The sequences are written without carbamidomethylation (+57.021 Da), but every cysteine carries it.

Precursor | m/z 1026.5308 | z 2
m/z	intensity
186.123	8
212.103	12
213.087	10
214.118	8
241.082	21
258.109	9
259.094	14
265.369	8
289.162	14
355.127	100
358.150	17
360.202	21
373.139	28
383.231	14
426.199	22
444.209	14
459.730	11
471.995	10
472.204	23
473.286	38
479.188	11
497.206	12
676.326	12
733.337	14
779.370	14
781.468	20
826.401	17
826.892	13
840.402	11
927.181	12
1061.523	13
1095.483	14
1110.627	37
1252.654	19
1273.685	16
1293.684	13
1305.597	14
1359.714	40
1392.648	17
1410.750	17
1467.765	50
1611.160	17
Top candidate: EENVIGHYITDRDHIIK
Posterior probability: 99%
PTMs: none | Calculated mass: 2051.0436 Da | Precursor mass error: +1.7 ppm | Intensity explained: 49% | Backbone bonds with an ion: 9 of 16 | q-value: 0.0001 | Measured neutral mass: 2051.047 Da | Residues whose order the peaks leave open: I9-D11, R12-H14, I15-K17
Fragment annotation:
186.123	8	int. NV-CO
212.103	12	unassigned
213.087	10	unassigned
214.118	8	int. NV
241.082	21	b2-H2O
258.109	9	unassigned
259.094	14	b2
265.369	8	unassigned
289.162	14	unassigned
355.127	100	b3-H2O
358.150	17	int. GHY
360.202	21	unassigned
373.139	28	b3
383.231	14	unassigned
426.199	22	unassigned
444.209	14	a4
459.730	11	unassigned
471.995	10	unassigned
472.204	23	b4
473.286	38	unassigned
479.188	11	unassigned
497.206	12	unassigned
676.326	12	unassigned
733.337	14	unassigned
779.370	14	b7
781.468	20	y6
826.401	17	unassigned
826.892	13	unassigned
840.402	11	b14++
927.181	12	unassigned
1061.523	13	unassigned
1095.483	14	unassigned
1110.627	37	y9
1252.654	19	unassigned
1273.685	16	y10
1293.684	13	unassigned
1305.597	14	unassigned
1359.714	40	unassigned
1392.648	17	unassigned
1410.750	17	y11
1467.765	50	y12
1611.160	17	unassigned

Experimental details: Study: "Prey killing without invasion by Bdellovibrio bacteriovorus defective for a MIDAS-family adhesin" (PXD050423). Urea denaturation, TCEP reduction, chloroacetamide alkylation, LysC and trypsin digestion, C18 stage-tip desalting; nanoLC (C18, 120 min gradient) on Q Exactive, DDA, HCD. Conditions of this sample: organism: Escherichia coli prey with Bdellovibrio bacteriovorus predator; strain: B. bacteriovorus HD100 Δbd0875 on E. coli S17-1; material: empty bdelloplasts enriched by Percoll gradient; genotype: predator deletion of bd0875 (MIDAS adhesin). Digested with trypsin. The instrument was Q Exactive, and the fragmentation method was HCD.